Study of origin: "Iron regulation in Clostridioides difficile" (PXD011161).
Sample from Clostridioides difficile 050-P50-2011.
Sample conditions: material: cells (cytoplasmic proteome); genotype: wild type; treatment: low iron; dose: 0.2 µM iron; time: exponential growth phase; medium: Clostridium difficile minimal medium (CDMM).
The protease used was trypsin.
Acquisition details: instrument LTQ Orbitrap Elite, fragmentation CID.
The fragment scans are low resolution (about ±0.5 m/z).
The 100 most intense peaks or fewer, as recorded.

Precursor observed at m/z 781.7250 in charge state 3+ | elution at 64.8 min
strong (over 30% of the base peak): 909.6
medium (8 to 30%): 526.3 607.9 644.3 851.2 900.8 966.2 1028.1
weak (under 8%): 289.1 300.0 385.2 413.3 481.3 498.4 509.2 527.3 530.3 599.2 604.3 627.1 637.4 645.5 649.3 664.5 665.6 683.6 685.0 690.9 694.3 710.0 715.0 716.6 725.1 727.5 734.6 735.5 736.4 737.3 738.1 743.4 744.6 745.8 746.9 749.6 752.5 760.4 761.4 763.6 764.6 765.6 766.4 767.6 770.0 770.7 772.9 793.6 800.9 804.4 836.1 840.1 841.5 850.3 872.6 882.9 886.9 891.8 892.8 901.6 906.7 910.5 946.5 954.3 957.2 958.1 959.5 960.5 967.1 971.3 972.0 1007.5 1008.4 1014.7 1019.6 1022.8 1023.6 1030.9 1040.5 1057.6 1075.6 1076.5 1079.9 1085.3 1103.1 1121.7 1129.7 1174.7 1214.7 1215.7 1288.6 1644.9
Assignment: NANIIPIDYDPSASEVNQLNR
How sure: 99%
Molecular formula: C100H159N29O36
Mass error: +1.2 ppm
Cleavages seen: 12 of 20
Measured neutral mass: 2342.153 Da
Order taken from the database: N1-N3, P6-I7, P11-A13, S14-E15, Q18-L19, N20-R21
Annotated peaks: [(909.6, "y16++"), (966.2, "y17++"), (526.3, "b5"), (900.8, "y16-H2O++ or y16-NH3++"), (644.3, "y5"), (1028.1, "b19++"), (607.9, "y11++"), (743.4, "y6"), (413.3, "b4"), (509.2, "b5-NH3"), (959.5, "y8"), (1129.7, "b10"), (1214.7, "y11"), (960.5, "y8 isotope"), (736.4, "b7"), (1014.7, "b9"), (804.4, "y14++"), (800.9, "b15++"), (645.5, "y5 isotope"), (746.9, "y13++"), (1215.7, "y11 isotope"), (841.5, "b16-H2O++"), (530.3, "y4"), (300.0, "b3"), (527.3, "b5 isotope")]